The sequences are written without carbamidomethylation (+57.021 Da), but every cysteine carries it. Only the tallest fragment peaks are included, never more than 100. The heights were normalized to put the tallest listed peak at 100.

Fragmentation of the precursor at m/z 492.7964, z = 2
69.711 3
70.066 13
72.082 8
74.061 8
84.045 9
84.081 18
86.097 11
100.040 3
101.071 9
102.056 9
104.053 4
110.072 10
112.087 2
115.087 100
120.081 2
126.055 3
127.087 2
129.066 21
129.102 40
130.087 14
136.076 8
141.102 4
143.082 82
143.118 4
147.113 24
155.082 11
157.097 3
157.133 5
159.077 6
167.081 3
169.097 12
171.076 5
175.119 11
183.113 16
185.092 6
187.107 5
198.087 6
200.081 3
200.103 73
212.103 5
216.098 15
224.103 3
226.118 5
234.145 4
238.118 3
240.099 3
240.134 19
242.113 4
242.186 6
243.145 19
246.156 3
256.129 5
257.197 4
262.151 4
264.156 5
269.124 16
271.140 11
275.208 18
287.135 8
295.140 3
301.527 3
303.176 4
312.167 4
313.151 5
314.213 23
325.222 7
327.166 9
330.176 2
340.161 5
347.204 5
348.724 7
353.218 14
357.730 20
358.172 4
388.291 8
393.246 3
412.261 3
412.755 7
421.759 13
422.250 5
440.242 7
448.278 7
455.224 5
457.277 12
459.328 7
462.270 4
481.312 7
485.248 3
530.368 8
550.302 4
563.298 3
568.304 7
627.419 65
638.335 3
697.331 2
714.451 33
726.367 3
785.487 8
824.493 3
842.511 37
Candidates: {"AAGASPAALKK": "99%"}
Modifications: none
Monoisotopic mass: 983.5764 Da
Share of listed intensity explained: 77%
Bonds covered: 10 of 10
Measured neutral mass: 983.578 Da
Specificity: one end was not made by the enzyme
Residues whose order the peaks leave open: none
Peak identities: {"115.087": "a2", "143.082": "b2", "200.103": "b3", "627.419": "y6", "129.102": "y1-H2O", "842.511": "y9", "714.451": "y7", "147.113": "y1", "314.213": "y6++", "129.066": "internal AG", "357.730": "y7++", "243.145": "a4", "240.134": "internal PAA", "275.208": "y2", "84.081": "K-NH3 immonium", "216.098": "internal GAS", "353.218": "internal PAAL", "130.087": "y1-NH3", "70.066": "P immonium", "421.759": "y9++", "457.277": "y10++", "169.097": "internal PA", "86.097": "L/I immonium", "271.140": "b4", "101.071": "internal AG-CO", "327.166": "internal ASPA", "388.291": "y3", "530.368": "y5", "785.487": "y8", "287.135": "internal AGAS", "412.755": "y9-H2O++", "348.724": "y7-H2O++", "459.328": "y4", "481.312": "internal PAALK", "185.092": "internal SP", "198.087": "internal GAS-H2O", "159.077": "internal AS", "242.186": "internal LK", "313.151": "internal GASP", "455.224": "b6", "340.161": "b5-H2O", "256.129": "internal ASP", "358.172": "b5", "257.197": "y2-H2O", "141.102": "internal PA-CO", "238.118": "internal ASP-H2O", "393.246": "y8++", "157.097": "internal SP-CO", "824.493": "y9-H2O", "167.081": "internal SP-H2O", "330.176": "a5"}

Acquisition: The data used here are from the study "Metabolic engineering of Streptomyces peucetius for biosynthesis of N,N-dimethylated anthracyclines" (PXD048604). The sample under study is from Streptomyces peucetius subsp. caesius. Proteolysis was carried out with trypsin. Mass spectrometer Q Exactive HF, fragmentation HCD.